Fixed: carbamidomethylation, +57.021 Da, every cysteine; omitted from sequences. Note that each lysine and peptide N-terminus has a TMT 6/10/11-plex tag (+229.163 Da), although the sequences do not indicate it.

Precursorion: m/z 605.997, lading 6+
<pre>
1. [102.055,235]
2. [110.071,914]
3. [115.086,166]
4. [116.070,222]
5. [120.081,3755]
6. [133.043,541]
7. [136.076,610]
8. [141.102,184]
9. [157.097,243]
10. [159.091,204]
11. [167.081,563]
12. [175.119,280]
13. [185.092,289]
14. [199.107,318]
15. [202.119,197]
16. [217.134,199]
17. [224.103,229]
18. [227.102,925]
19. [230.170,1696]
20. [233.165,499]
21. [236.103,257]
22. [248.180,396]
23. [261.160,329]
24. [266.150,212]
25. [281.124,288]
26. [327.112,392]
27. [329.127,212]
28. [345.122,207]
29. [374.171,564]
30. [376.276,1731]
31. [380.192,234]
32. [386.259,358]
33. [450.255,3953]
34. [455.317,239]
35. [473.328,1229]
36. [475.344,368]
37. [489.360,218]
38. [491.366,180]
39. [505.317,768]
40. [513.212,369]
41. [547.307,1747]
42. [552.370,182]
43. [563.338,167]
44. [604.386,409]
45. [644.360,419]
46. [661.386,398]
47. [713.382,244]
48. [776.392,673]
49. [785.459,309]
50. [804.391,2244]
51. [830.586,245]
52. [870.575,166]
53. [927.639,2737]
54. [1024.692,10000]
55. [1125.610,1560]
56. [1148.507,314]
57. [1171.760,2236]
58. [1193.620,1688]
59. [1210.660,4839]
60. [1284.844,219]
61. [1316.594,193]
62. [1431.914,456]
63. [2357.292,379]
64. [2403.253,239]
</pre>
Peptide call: YGPPCPSCPAPEFLGGPSVFLFPPKPK, probability 99%
Formula: C164[13C]12H263N34[15N]3O41S2; Protein: Immunoglobulin heavy constant gamma 4 (IGHG4, P01861); Protein positions: 102-128; Measured neutral mass: 3629.938 Da
Assigned peaks:
* 1024.692 = y5
* 450.255 = b2
* 120.081 = imm. F
* 927.639 = y4
* 804.391 = b5
* 1171.760 = y6
* 547.307 = b3
* 376.276 = y1
* 230.170 = tag ion
* 473.328 = y2
* 227.102 = int. PE
* 776.392 = a5
* 136.076 = imm. Y
* 374.171 = int. PEF
* 167.081 = int. PS-H2O
* 133.043 = imm. C(cam)
* 233.165 = int. FL-CO
* 1431.914 = y8
* 644.360 = b4
* 327.112 = int. CPS-H2O
* 513.212 = int. PSCPA
* 261.160 = int. FL
* 199.107 = int. PE-CO
* 1148.507 = b8
* 185.092 = int. PS
* 830.586 = y3
* 157.097 = int. PS-CO
* 455.317 = y2-H2O
* 102.055 = imm. E
* 1284.844 = y7
* 266.150 = int. PAP
* 329.127 = int. CPA
* 345.122 = int. CPS
* 1316.594 = b10
* 552.370 = int. PPK

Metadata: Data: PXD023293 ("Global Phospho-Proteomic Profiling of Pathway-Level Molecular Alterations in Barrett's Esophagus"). Material from Homo sapiens was analysed. Digestion: trypsin. For these measurements the instrument was Q Exactive HF-X. Charge deconvolution was applied to those fragments whose charge was readable.